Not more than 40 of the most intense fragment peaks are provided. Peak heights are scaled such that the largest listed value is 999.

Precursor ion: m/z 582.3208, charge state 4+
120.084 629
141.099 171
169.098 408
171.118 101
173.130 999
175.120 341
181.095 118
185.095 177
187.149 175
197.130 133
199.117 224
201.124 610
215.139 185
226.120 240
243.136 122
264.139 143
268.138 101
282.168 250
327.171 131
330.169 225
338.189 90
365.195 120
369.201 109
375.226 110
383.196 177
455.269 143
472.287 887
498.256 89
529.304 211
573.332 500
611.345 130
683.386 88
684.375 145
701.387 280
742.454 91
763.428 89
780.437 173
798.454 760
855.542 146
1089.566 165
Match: SLELPALPTTTIGSFPQTPSIR [good, 90%]
Calculated mass: 2325.2580 Da; Error: -1.7 ppm; Bonds covered: 9 of 21; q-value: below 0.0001; Precursor neutral mass: 2325.254 Da; Order taken from the database: S1-L2, L4-A6, L7-I12, G13-F15, P19-I21
Annotation: 175.120 is y(1); 472.287 is y(4); 573.332 is y(5); 701.387 is y(6); 798.454 is y(7); 1089.566 is y(10); 201.124 is b(2); 330.169 is b(3); 611.345 is b(6); 455.269 is y(4)-17; 683.386 is y(6)-18; 684.375 is y(6)-17; 780.437 is y(7)-18; 173.130 is a(2); 169.098 is internal PA; 197.130 is internal TI-18; 215.139 is internal TI; 226.120 is internal PQ; 243.136 is internal LE; 120.084 is imm(F)

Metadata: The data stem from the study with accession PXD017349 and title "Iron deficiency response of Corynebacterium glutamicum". Taxonomy: Corynebacterium glutamicum ATCC 13032. Conditions of this sample: strain: ATCC 13032; genotype: wild type; material: cells; medium: glucose minimal medium; time: late exponential phase; treatment: regular iron; dose: 36 µM iron. Digestion: trypsin. Spectra from TripleTOF 6600.